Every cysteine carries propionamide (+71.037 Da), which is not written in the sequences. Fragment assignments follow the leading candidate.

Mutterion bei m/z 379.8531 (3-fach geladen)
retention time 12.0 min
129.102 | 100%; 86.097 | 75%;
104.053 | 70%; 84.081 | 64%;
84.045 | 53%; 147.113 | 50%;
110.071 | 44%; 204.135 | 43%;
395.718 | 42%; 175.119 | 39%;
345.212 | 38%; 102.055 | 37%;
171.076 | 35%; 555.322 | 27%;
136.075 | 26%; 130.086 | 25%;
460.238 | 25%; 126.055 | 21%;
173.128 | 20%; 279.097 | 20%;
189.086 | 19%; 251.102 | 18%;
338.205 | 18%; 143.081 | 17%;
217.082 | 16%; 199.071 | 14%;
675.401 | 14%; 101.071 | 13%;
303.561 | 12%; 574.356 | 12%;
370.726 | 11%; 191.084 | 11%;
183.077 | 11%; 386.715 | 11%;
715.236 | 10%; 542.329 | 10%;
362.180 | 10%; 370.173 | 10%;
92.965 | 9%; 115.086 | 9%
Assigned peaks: imm(E-H2O) = 84.045, imm(K-NH3) = 84.081, a1 = 102.055, imm(M) = 104.053, y1-H2O = 129.102, y1-NH3 = 130.086, y1 = 147.113, a2 = 189.086, b2-H2O = 199.071, b2 = 217.082, y6(2+) = 338.205, y3 = 345.212, y7-H2O(2+) = 386.715, y7(2+) = 395.718, y5 = 574.356, y6 = 675.401
Candidate peptides:
1. ESMDTTKPTK, confident
Molecular formula: C46H80N12O19S
Matched intensity: 53%
Cleavages seen: 6 of 9
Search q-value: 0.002
From protein: Growth arrest specific 2 (GAS2, A0AAA9TM87)
Residues: 80-89
Neutral mass: 1136.537 Da

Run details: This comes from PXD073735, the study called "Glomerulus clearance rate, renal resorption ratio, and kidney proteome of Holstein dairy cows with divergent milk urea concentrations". Material from Bos taurus was analysed. Sample conditions: strain: German Holstein; material: kidney cortex and medulla; medium: total mixed ration, 15% crude protein. Protein cleavage by trypsin. Which instrument? Q Exactive HF.